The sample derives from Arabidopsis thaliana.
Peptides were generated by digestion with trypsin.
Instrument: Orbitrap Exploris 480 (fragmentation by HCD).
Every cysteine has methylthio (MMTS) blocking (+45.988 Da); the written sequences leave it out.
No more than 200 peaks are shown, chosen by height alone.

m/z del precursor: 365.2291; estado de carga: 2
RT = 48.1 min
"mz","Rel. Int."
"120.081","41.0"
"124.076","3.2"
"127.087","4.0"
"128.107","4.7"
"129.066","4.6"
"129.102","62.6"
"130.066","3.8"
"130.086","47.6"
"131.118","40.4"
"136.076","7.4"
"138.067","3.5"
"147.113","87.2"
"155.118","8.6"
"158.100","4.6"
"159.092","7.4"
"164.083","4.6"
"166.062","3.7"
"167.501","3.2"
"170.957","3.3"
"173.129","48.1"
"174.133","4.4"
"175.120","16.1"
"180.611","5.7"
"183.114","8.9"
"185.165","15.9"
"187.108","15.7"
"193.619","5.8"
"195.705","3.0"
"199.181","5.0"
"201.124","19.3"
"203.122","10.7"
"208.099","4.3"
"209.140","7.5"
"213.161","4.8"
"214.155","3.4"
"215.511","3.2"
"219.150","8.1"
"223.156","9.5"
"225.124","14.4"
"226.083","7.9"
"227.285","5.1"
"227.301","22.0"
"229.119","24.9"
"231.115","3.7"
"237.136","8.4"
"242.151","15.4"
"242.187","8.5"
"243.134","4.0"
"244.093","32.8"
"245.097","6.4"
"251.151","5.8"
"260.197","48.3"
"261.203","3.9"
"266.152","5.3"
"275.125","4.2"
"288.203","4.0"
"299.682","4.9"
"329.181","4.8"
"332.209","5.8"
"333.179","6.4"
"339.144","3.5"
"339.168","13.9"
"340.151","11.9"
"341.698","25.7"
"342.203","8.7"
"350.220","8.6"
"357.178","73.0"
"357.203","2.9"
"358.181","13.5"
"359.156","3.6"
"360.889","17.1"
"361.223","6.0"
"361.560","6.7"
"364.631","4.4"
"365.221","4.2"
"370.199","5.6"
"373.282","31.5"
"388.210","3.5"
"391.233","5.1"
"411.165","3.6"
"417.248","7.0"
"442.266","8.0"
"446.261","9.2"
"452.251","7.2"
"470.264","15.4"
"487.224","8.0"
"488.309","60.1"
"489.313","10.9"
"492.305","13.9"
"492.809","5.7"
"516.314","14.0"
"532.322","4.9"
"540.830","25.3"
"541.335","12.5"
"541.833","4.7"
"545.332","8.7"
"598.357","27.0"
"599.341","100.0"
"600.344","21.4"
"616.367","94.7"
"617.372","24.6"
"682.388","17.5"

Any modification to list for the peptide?
Modifications to report: none.

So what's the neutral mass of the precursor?
Mass (neutral) 728.444 Da, computed as (m/z − 1.00728) × 2.

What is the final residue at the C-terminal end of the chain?
K, that is, lysine.

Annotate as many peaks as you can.
129.066: int(AG); 129.102: y1-H2O; 130.086: y1-NH3; 147.113: y1; 201.124: int(DL-CO); 214.155: a3; 229.119: int(DL); 242.151: b3; 242.187: y2-H2O; 244.093: int(AGD); 245.097: int(AGD) iso1; 260.197: y2; 261.203: y2 iso1; 299.682: y6-H2O²⁺; 329.181: a4; 339.168: b4-H2O; 342.203: int(DLI); 357.178: b4; 358.181: b4 iso1; 373.282: y3; 442.266: a5; 452.251: b5-H2O; 470.264: b5; 488.309: y4; 489.313: y4 iso1; 545.332: y5; 598.357: y6-H2O; 599.341: y6-NH3; 600.344: y6-NH3 iso1; 616.367: y6; 617.372: y6 iso1

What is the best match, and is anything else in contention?
LAGDLIK
Assignment confidence: near certain
Alternative assignments: nothing close

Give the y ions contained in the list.
y1, y2, y3, y4, y5 and y6.

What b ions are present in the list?
b3, b4 and b5.

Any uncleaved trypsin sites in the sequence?
None were missed.